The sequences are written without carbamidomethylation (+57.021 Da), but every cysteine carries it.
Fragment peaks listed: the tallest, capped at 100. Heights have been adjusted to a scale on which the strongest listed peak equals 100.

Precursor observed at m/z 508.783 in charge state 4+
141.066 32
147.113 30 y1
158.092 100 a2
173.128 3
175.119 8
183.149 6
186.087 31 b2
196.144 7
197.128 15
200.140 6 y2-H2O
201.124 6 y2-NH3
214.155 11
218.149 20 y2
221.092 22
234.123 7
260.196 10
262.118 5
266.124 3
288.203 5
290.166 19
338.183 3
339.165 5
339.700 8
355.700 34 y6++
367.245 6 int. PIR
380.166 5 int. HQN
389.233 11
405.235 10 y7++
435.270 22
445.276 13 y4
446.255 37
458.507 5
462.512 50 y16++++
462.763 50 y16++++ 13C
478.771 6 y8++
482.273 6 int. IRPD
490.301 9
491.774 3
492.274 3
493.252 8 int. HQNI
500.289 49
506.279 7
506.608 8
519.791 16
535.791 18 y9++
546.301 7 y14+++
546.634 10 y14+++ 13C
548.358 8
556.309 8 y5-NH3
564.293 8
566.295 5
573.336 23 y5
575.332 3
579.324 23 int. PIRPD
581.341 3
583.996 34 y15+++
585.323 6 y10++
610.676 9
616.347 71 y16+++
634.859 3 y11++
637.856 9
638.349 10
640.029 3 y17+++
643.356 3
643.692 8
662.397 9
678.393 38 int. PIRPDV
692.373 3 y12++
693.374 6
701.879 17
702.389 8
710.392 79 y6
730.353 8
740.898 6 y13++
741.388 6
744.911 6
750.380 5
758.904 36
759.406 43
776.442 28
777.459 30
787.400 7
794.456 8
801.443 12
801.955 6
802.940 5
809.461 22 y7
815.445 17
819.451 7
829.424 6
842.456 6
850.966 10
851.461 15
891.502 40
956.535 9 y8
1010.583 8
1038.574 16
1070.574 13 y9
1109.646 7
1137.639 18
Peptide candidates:
* NAPIRPDVVNFVHQNIAK, 99%
Mods: none | Molecular formula: C91H146N28O25 | Monoisotopic mass: 2031.1014 Da | Taxon: Nezara viridula | Measured neutral mass: 2031.103 Da | Cleavage: one end was not made by the enzyme

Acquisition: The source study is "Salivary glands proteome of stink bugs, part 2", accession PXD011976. Sample species: Nezara viridula. Experimental condition: material: salivary glands; sex and stage: mature female; extract: soluble protein extract, trypsin digest. Proteolytic enzyme: trypsin. Instrument for these spectra: Q Exactive Plus.